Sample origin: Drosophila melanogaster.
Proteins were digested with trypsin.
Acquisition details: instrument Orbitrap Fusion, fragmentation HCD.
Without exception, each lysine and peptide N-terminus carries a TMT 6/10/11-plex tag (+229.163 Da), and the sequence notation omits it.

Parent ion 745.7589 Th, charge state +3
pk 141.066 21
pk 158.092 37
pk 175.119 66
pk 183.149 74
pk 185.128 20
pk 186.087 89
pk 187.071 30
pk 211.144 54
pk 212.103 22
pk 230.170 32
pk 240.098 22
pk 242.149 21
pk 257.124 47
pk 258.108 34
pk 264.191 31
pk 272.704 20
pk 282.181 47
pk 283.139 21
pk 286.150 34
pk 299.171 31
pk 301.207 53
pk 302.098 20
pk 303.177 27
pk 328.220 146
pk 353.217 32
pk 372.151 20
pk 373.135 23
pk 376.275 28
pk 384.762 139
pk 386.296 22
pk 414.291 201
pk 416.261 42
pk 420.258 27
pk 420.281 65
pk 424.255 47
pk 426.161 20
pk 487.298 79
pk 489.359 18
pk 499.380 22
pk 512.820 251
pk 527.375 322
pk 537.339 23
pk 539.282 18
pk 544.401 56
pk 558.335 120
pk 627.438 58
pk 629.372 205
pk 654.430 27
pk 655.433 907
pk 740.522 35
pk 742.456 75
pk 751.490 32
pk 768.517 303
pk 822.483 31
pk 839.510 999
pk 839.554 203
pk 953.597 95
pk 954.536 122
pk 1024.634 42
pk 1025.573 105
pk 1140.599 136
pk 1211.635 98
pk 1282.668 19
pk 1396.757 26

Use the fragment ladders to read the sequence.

Precursor m/z 745.7589, charge 3+, neutral mass 2234.255 Da.

y ladder as read from the C-terminus, with water plus a proton (19.018) as the base:
y1 175.119: +156.101 = R
y2 303.177: +128.058 = Q
y3 416.261: +113.084 = L/I
y4 487.298: +71.037 = A
y5 558.335: +71.037 = A
y6 629.372: +71.037 = A
y7 742.456: +113.084 = L/I
y8 839.510: +97.054 = P
y9 954.536: +115.026 = D
y10 1025.573: +71.037 = A
y11 1140.599: +115.026 = D
y12 1211.635: +71.036 = A
y13 1282.668: +71.033 = A
Going from the last y ion to the whole peptide (MH+): 952.59 = an unresolved gap

Starting from a proton (1.007), the b series reads from the N-terminus:
b1 301.207: +300.200 = A with the terminal +229.16
b2 414.291: +113.084 = L/I
b3 527.375: +113.084 = L/I
b4 655.433: +128.058 = Q
b5 768.517: +113.084 = L/I
b6 839.554: +71.037 = A
b7 953.597: +114.043 = N
b8 1024.634: +71.037 = A
b? 1396.757: +372.123 = an unresolved gap

The matched sequence, ALLQLANAADADPLAAALQR, has a theoretical mass of 2234.259 Da. These steps cannot tell L from I.

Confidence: 99%
Fragment ions: y1 175.12, y2 303.18, y3 416.26, y4 487.30, y5 558.34, y6 629.37, y7 742.46, y8 839.51, y8²⁺ 420.26, y9 954.54, y10 1025.57, y11 1140.60, y12 1211.64, y13 1282.67, b1 301.21, b2 414.29, b3 527.38, b4 655.43, b5 768.52, b6 839.55, b7 953.60, b8 1024.63, b12 1396.76, y1-NH3 158.09, y2-NH3 286.15, y8-NH3 822.48, b5-NH3 751.49, a2 386.30, a3 499.38, a4 627.44, a5 740.52, internal PL-CO 183.15, internal LA 185.13, internal AN 186.09, internal AD 187.07, internal PL 211.14, internal LQ 242.15, internal ANA 257.12, internal AAD 258.11, internal PLA 282.18, internal LAN 299.17, internal DAD 302.10, internal PLAA 353.22, internal NAAD 372.15, internal ADAD 373.14, internal PLAAA 424.26, internal PLAAAL 537.34, tag ion 230.17